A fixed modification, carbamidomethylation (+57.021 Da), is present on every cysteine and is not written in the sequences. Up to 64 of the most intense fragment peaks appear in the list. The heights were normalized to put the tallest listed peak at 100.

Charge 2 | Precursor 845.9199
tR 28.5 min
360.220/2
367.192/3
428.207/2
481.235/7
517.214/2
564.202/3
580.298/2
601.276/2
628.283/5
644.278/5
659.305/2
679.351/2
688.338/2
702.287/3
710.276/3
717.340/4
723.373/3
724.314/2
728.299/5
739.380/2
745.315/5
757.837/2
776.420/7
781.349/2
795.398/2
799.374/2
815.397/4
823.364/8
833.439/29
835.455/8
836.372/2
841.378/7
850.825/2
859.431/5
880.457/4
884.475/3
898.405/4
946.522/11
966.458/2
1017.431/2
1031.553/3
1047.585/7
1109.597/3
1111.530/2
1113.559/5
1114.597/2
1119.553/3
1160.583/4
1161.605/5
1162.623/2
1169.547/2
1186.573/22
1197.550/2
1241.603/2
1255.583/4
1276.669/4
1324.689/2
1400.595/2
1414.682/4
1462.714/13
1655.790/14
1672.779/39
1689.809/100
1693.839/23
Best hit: TQWNNTIGPVVNYGK 0.99
Modifications: none | Molecular formula: C76H115N21O23 | Calculated monoisotopic mass: 1689.8475 Da | Precursor mass error: -13.1 ppm | Share of listed intensity explained: 21% | From protein: Uncharacterized protein (PDIGIT_LOCUS12496, A0A9W4UNR6) | Precursor neutral mass: 1689.825 Da | Stretches of unproven order: Q2-N4, P9-V10, Y13-K15
Assigned peaks: y3 (367.192); y4 (481.235); y5 (580.298); y7 (776.420); y8 (833.439); y9 (946.522); y11 (1161.605); y14^2+ (795.398); b5 (644.278); b6 (745.315); b10 (1111.530); b6-17 (728.299); b7-17 (841.378); b8-17 (898.405)

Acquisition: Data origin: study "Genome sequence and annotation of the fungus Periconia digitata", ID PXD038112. Sample species: Periconia digitata. Sample details: strain: Y3 (CNCM I-4278); material: mycelium. Enzyme: trypsin. Instrument for these spectra: timsTOF Pro.